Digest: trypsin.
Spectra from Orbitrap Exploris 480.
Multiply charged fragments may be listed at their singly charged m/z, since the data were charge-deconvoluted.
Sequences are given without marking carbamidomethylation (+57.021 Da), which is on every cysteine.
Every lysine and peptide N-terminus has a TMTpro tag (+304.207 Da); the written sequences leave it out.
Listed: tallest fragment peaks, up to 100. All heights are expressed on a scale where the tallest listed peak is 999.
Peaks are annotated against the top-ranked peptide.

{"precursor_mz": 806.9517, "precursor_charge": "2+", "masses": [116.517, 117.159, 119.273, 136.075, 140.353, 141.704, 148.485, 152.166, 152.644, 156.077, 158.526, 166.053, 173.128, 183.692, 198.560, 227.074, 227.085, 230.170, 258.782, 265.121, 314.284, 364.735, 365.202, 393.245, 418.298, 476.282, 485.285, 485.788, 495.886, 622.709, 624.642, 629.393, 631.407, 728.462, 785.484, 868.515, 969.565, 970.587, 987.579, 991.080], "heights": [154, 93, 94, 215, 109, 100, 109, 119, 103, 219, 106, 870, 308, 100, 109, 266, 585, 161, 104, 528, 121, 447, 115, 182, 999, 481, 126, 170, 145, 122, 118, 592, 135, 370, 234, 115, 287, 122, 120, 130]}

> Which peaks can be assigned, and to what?
166.053 -> y1 +M(ox) | 265.121 -> y2 +V | 418.298 -> b1 +L | 629.393 -> b3 +PN | 728.462 -> b4 +V | 785.484 -> b5 +G | 987.579 -> b7 +TT | 868.515 -> b6-H2O | 969.565 -> b7-H2O

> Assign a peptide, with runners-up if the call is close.
LPNVGTTIFTVM(ox)
Confidence: very high, 99%

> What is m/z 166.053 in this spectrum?
For m/z 166.053, the assignment is y1: the last residue (M), charge 1+.

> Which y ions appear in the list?
y1 and y2.